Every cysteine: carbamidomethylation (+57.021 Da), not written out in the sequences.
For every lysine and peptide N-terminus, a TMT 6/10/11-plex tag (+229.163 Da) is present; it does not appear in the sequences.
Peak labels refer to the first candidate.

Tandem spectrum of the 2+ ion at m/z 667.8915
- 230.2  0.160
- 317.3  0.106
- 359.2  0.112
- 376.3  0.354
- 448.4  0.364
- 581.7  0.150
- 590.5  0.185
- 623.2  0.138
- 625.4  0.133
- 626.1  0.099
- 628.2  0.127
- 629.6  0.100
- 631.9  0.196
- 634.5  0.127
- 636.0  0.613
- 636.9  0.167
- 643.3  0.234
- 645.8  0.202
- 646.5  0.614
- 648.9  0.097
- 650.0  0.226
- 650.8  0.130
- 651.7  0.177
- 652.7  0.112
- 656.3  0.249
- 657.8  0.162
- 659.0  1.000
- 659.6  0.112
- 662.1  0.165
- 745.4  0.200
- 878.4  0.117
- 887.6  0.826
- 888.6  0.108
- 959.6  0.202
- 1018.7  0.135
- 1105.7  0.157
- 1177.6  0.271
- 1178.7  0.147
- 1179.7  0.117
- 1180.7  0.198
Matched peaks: 659.0 -> prec-H2O++ | 887.6 -> y6 | 448.4 -> b2 | 376.3 -> y1 | 959.6 -> b7 | 745.4 -> b5 | 590.5 -> y3 | 1018.7 -> y7 | 888.6 -> y6 isotope | 317.3 -> b1
Plausible peptides:
#1 SMPAETIK, probability 0.90
Modified residues: only the fixed ones; Chemical formula: C53[13C]8H105N11[15N]2O17S; Mass error: +0.2 ppm; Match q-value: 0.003; Protein: Protein bicaudal C homolog 1 (BICC1, Q9H694); Position in protein: 766-773; Taxon: Homo sapiens; Measured neutral mass: 1333.768 Da; Order taken from the database: P3-E5, T6-I7

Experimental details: The origin of the sample is Homo sapiens. The protease here was trypsin. Fragment spectra were generated by CID and measured on Orbitrap Fusion Lumos. Expect fragment mass errors of up to 0.5 m/z.